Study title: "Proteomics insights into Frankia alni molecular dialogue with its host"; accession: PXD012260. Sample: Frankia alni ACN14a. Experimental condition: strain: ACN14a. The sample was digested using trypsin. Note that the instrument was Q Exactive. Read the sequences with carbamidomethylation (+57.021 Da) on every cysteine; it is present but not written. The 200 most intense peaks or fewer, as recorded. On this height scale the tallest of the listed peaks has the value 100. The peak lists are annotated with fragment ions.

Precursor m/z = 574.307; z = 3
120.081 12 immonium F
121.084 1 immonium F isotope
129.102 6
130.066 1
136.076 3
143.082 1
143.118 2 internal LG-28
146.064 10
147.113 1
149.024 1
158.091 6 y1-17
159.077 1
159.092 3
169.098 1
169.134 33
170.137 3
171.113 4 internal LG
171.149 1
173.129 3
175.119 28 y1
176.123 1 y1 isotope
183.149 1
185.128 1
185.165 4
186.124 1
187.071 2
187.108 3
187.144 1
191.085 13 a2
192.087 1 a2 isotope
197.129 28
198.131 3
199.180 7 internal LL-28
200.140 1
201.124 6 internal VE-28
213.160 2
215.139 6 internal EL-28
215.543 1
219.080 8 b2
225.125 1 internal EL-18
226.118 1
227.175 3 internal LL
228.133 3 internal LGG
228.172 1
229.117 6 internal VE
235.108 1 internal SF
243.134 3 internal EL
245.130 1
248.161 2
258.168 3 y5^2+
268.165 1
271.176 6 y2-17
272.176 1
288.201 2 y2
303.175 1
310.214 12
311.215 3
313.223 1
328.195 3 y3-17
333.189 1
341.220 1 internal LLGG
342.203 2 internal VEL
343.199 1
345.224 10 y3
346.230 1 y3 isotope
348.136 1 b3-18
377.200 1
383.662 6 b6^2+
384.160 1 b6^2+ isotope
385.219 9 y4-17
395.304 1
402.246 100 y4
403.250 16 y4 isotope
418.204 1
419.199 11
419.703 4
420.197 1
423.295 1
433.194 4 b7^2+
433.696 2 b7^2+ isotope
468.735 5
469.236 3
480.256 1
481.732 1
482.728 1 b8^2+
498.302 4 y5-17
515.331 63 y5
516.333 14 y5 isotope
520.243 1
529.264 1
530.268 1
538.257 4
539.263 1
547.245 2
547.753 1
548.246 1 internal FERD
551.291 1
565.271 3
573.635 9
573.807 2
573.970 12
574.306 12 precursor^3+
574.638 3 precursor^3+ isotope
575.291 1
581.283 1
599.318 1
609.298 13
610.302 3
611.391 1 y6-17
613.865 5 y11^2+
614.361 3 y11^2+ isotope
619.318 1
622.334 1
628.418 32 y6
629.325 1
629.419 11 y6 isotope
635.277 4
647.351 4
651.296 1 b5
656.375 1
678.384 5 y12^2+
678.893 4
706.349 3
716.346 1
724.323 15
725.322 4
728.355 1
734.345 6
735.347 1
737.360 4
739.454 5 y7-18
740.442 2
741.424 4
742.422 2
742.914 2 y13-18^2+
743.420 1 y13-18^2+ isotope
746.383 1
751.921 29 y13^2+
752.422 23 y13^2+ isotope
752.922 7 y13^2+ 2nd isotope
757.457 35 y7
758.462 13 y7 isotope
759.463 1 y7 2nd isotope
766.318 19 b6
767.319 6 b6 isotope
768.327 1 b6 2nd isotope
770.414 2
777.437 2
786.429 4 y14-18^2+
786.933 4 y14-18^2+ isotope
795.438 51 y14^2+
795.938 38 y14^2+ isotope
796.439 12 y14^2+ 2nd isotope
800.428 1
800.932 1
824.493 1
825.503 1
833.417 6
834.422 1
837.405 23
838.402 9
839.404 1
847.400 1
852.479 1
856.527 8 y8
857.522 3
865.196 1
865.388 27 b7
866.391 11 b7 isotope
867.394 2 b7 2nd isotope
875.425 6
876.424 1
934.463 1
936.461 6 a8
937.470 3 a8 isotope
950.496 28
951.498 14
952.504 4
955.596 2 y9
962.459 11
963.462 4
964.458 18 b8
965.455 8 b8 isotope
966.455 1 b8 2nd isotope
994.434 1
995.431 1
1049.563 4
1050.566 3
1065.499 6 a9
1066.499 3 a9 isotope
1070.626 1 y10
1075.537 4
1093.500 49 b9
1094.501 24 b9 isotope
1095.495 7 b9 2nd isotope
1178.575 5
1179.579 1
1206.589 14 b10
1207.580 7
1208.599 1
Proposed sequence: MSFERDVVELLGGLR
ID confidence: 99%
Competing matches: -
Mods: none | Molecular formula: C75H125N21O23S | Monoisotopic mass: 1719.8978 Da | Share of listed intensity explained: 67% | Bond coverage: 14 of 14 | From protein: Chorismate synthase (aroC, Q0RF70) | Location: 50-64
Further peaks fit a co-eluting peptide: RTGLLDNLSALFDAGR [z=3] - y3 303.175, y4 418.204, y5 565.271, b6 656.375, b7 770.414, y11 1178.575